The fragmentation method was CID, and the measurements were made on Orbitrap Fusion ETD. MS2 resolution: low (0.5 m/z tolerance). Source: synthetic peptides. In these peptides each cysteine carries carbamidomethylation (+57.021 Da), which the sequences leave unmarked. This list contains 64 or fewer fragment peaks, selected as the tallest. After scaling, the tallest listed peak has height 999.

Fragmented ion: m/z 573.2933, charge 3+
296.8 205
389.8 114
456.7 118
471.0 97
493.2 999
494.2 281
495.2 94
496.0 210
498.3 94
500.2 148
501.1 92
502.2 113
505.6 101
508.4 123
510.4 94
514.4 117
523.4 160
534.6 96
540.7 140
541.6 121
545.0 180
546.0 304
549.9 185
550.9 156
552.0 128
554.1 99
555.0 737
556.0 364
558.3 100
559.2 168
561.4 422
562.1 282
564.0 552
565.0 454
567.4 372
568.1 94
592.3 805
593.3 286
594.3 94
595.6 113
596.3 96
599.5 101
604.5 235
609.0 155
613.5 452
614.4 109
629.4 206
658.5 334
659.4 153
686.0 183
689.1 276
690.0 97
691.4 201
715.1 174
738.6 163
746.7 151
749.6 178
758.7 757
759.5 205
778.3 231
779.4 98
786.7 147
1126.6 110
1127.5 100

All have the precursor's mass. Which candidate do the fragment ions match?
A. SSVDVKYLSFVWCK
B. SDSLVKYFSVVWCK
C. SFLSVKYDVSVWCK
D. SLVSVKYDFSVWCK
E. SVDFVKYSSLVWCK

B

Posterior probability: 99%
Assigned peaks:
mz,ion
296.8,y4^2
471.0,b8^2
493.2,y3
494.2,y3+i
502.2,b5
514.4,b9^2
545.0,y8^2
555.0,b10-H2O^2
564.0,b10^2
567.4,prec-H2O^3
592.3,y4
593.3,y4+i
609.0,y9^2
613.5,b11^2
658.5,y10^2
691.4,y5
715.1,y11^2
758.7,y12^2
778.3,y6
779.4,y6+i
786.7,b13^2
1126.6,b10